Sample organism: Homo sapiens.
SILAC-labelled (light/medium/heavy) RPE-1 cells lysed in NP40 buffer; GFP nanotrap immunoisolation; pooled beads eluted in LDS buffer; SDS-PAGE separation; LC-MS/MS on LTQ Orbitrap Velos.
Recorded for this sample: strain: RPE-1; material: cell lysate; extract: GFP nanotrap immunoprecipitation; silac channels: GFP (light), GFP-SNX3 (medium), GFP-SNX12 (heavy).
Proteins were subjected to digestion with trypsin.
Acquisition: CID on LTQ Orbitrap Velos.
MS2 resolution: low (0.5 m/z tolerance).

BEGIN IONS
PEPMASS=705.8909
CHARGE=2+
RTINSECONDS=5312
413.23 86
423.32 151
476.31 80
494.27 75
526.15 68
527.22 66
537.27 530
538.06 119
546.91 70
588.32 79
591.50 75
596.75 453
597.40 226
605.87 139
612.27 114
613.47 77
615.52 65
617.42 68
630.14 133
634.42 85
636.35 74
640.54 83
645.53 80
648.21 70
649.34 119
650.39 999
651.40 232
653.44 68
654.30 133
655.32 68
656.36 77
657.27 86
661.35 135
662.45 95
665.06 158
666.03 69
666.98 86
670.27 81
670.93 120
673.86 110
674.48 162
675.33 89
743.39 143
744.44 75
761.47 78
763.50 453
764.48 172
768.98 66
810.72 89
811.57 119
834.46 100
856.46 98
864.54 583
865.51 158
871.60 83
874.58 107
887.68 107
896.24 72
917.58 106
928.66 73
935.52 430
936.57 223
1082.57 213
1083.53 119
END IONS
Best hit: LSQM[Oxidation]ATILNLER[Label:13C(6)]
Estimated probability: 99%
Calculated mass: 1409.7644 Da; Precursor mass error: +2.0 ppm; Matched intensity: 54%; Backbone bonds with an ion: 9 of 11; Organism: Homo sapiens; Order not shown by the fragments: L10-R12
Annotated peaks:
- 423.32: y3
- 537.27: y4
- 650.39: y5
- 763.50: y6
- 864.54: y7
- 935.52: y8
- 1082.57: y9
- 605.87: y10²⁺
- 649.34: y11²⁺
- 476.31: b4
- 648.21: b6
- 761.47: b7
- 874.58: b8
- 917.58: y8-H2O
- 743.39: b7-H2O
- 856.46: b8-H2O
- 651.40: y5 isotope
- 764.48: y6 isotope
- 865.51: y7 isotope
- 936.57: y8 isotope
- 1083.53: y9 isotope